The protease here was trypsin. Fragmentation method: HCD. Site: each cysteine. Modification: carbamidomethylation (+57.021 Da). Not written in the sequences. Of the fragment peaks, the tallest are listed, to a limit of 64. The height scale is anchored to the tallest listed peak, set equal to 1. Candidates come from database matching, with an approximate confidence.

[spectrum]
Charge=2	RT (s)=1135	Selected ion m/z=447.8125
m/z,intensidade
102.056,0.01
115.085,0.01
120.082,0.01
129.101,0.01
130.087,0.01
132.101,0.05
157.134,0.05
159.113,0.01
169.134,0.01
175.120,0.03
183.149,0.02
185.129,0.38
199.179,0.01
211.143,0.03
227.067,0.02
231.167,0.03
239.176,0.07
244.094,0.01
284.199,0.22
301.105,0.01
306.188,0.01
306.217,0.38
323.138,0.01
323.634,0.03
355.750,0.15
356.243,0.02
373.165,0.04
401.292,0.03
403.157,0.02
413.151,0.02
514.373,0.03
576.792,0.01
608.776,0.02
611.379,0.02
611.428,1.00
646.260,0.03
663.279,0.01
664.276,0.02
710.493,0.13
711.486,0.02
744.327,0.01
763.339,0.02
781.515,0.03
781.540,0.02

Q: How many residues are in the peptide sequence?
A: It contains 8 residues.

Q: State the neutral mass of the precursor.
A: In daltons, 893.610, from (m/z − 1.00728) × 2.

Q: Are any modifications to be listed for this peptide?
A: Modifications to report: none.

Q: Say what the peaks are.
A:
m/z 157.134: a2
m/z 175.120: y1
m/z 185.129: b2
m/z 284.199: b3
m/z 306.217: y5^2+
m/z 355.750: y6^2+
m/z 401.292: y3
m/z 514.373: y4
m/z 611.428: y5
m/z 710.493: y6
m/z 781.540: y7

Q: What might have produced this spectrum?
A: LAVPIILR
How sure: very strong, 99%

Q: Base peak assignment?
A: The peak at m/z 611.428 comes from y5, that is, the last 5 residues (PIILR), charge 1+.

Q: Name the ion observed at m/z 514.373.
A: That peak, m/z 514.373, is y4: the last 4 residues (IILR), charge 1+.

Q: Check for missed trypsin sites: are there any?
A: There are none.